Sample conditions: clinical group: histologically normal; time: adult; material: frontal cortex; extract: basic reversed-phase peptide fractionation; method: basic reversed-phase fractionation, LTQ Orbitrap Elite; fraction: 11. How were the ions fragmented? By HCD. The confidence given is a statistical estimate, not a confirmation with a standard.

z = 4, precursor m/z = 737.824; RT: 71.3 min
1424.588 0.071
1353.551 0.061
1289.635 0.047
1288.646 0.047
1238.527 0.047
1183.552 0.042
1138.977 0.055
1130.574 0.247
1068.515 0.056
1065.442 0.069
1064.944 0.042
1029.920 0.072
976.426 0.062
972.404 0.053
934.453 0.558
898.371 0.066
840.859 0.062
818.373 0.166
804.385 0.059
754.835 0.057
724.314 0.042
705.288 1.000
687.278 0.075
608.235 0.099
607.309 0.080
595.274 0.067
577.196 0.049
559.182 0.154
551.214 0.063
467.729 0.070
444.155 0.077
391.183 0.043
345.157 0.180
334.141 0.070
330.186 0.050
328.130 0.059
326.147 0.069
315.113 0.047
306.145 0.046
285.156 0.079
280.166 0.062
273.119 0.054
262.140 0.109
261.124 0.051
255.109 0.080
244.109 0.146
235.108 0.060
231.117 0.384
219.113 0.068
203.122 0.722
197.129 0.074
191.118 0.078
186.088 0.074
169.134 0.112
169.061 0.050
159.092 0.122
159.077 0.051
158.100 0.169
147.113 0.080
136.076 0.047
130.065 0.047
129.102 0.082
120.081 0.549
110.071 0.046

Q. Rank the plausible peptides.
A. MVVGQSAFADFDGDGHMDHLLPGC(cam)EDK (0.99)

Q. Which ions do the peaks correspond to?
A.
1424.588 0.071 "?"
1353.551 0.061 "?"
1289.635 0.047 "?"
1288.646 0.047 "?"
1238.527 0.047 "?"
1183.552 0.042 "y10"
1138.977 0.055 "?"
1130.574 0.247 "?"
1068.515 0.056 "y9"
1065.442 0.069 "y19²⁺+i"
1064.944 0.042 "y19²⁺"
1029.920 0.072 "?"
976.426 0.062 "?"
972.404 0.053 "?"
934.453 0.558 "?"
898.371 0.066 "y16²⁺"
840.859 0.062 "y15²⁺"
818.373 0.166 "y7"
804.385 0.059 "?"
754.835 0.057 "y13²⁺"
724.314 0.042 "?"
705.288 1.000 "y6"
687.278 0.075 "y6-H2O"
608.235 0.099 "y5"
607.309 0.080 "?"
595.274 0.067 "?"
577.196 0.049 "?"
559.182 0.154 "internal-PGC(cam)ED"
551.214 0.063 "y4"
467.729 0.070 "?"
444.155 0.077 "internal-PGC(cam)E"
391.183 0.043 "y3"
345.157 0.180 "?"
334.141 0.070 "internal-FAD"
330.186 0.050 "b3"
328.130 0.059 "?"
326.147 0.069 "?"
315.113 0.047 "internal-PGC(cam)"
306.145 0.046 "internal-SAF"
285.156 0.079 "internal-VGQ"
280.166 0.062 "?"
273.119 0.054 "internal-GQS"
262.140 0.109 "y2"
261.124 0.051 "?"
255.109 0.080 "internal-GQS-H2O"
244.109 0.146 "?"
235.108 0.060 "?"
231.117 0.384 "b2"
219.113 0.068 "internal-AF"
203.122 0.722 "a2"
197.129 0.074 "?"
191.118 0.078 "internal-AF-CO"
186.088 0.074 "internal-GQ"
169.134 0.112 "?"
169.061 0.050 "?"
159.092 0.122 "?"
159.077 0.051 "internal-SA"
158.100 0.169 "?"
147.113 0.080 "y1"
136.076 0.047 "?"
130.065 0.047 "?"
129.102 0.082 "y1-H2O"
120.081 0.549 "imm(F)"
110.071 0.046 "imm(H)"

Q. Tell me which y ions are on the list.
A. y1, y2, y3, y4, y5, y6, y7, y9, y10, y13, y15, y16 and y19.

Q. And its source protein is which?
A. T-cell immunomodulatory protein (ITFG1, Q8TB96), residues 257 to 283.